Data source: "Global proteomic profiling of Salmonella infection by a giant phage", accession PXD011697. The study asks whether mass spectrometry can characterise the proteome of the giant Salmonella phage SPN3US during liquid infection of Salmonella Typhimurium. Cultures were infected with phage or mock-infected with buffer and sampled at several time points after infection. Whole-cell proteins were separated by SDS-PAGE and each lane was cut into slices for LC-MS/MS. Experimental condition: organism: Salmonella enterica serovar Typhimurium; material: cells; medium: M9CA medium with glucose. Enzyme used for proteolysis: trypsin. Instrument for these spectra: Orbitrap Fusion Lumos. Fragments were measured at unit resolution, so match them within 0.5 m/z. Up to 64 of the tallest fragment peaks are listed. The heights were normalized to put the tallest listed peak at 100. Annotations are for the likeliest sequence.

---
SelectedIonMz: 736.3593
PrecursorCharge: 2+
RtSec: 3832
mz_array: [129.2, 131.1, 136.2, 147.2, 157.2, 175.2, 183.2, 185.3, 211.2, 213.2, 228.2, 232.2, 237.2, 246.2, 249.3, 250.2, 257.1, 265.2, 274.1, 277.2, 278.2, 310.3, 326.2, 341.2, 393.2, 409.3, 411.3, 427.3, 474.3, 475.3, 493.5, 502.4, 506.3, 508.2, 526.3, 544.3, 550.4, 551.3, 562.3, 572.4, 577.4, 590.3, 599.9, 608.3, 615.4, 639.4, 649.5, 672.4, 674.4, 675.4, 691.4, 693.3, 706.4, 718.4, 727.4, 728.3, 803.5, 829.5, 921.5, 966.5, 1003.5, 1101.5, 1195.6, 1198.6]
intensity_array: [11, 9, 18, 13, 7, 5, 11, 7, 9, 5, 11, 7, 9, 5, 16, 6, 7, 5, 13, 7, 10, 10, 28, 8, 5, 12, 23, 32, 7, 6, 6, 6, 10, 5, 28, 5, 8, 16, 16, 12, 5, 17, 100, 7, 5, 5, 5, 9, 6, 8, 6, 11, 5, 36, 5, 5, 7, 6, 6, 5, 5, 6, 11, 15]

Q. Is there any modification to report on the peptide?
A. Yes, as follows: carbamidomethylation on C2.

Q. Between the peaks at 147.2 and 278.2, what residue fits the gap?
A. Gap 131.0: methionine (M), residue mass 131.0.

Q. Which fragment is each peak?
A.
ion	m/z
y1	147.2
y2	278.2
y3	409.3
y4	506.3
y5	577.4
y6	706.4
y10	1101.5
y10^2	551.3
y11	1198.6
y11^2	599.9
b2	274.1
b9	966.5
y1-H2O	129.2
b2-NH3	257.1
a2	246.2
prec-H2O^2	727.4

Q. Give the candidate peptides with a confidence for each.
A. IC[Carbamidomethyl]PPQGIEAPMMK (high, 99%)

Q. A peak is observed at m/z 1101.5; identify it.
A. Assignment for m/z 1101.5: y10, i.e. the last 10 residues (PQGIEAPMMK), charge 1+.

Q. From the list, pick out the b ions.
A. b2 and b9.

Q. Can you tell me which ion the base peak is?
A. That's y11^2 at m/z 599.9, in other words the last 11 residues (PPQGIEAPMMK), charge 2+.